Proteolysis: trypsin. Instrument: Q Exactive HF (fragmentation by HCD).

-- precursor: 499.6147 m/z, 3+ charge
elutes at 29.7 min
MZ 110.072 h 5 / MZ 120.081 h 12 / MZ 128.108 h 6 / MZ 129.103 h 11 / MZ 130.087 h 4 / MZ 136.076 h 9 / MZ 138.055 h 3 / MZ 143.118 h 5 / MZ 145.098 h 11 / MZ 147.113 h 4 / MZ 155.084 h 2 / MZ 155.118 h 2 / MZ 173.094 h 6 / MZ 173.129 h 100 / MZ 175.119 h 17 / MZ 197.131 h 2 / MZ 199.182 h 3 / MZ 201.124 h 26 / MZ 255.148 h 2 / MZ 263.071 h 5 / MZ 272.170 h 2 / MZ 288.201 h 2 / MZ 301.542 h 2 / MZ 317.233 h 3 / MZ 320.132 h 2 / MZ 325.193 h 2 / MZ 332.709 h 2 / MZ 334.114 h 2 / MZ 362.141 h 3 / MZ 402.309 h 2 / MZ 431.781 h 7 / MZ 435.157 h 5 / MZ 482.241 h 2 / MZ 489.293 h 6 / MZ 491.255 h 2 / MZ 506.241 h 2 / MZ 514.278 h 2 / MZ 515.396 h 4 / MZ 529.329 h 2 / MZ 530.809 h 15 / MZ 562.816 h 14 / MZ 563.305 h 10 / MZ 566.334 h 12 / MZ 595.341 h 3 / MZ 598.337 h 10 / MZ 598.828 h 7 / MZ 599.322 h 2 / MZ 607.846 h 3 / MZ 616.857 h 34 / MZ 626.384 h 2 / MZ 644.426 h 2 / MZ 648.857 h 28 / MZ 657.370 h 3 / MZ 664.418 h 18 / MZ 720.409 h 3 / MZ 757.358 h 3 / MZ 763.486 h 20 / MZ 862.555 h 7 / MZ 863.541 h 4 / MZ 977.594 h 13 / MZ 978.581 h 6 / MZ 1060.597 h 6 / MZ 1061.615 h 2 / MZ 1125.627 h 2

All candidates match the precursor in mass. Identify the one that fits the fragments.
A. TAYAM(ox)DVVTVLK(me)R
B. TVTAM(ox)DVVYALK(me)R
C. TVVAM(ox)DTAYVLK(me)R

B
How many b and y ions does each candidate match? 3 for A, 13 for B and 6 for C.

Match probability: 90%
Ion assignments: y(1) 175.119, y(2) 317.233, y(5) 664.418, y(5)^2 332.709, y(6) 763.486, y(7) 862.555, y(7)^2 431.781, y(8) 977.594, y(8)^2 489.293, y(9)^2 562.816, y(10)^2 598.337, y(11)^2 648.857, b(2) 201.124, y(10)-CH4SO^2 566.334, y(11)-CH4SO^2 616.857, a(2) 173.129, int. TA-CO 145.098, int. TA-H2O 155.084, int. TA 173.094, int. M(ox)D 263.071, int. TAM(ox) 320.132, int. M(ox)DV 362.141, int. TAM(ox)D 435.157, imm. Y 136.076